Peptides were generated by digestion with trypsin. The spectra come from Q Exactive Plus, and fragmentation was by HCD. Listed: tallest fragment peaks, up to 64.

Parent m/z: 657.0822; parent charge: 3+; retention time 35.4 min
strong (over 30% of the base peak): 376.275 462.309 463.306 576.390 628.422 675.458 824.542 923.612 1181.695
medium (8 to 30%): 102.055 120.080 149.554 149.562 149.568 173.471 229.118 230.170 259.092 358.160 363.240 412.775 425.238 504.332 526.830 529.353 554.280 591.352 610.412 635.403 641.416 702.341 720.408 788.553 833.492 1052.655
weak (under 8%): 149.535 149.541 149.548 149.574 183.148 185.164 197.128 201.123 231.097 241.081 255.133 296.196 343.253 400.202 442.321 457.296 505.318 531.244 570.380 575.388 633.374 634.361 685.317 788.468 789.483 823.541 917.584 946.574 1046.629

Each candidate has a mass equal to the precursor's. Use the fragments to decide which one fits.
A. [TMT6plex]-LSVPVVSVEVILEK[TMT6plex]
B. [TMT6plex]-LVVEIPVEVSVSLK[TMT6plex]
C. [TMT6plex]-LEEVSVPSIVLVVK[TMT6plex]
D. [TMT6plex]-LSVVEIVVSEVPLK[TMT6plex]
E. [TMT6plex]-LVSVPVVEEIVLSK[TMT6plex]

Option E: [TMT6plex]-LVSVPVVEEIVLSK[TMT6plex].

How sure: secure, 99%
Fragment assignments:
- y2, 463.306
- b6, 824.542
- b4, 628.422
- y3, 576.390
- y1, 376.275
- y4, 675.458
- b9, 1181.695
- b7, 923.612
- internal EE, 259.092
- internal VE, 229.118
- internal VEE, 358.160
- internal PVVE, 425.238
- b8, 1052.655
- intact tag, 230.170
- internal PVVEE, 554.280
- b3, 529.353
- b4-H2O, 610.412
- Imm-E, 102.055
- y6, 917.584
- internal VPV, 296.196
- internal EE-H2O, 241.081
- internal LS, 201.123
- internal VP, 197.128
- y7, 1046.629
- internal EE-CO, 231.097
- b2, 442.321
- b1, 343.253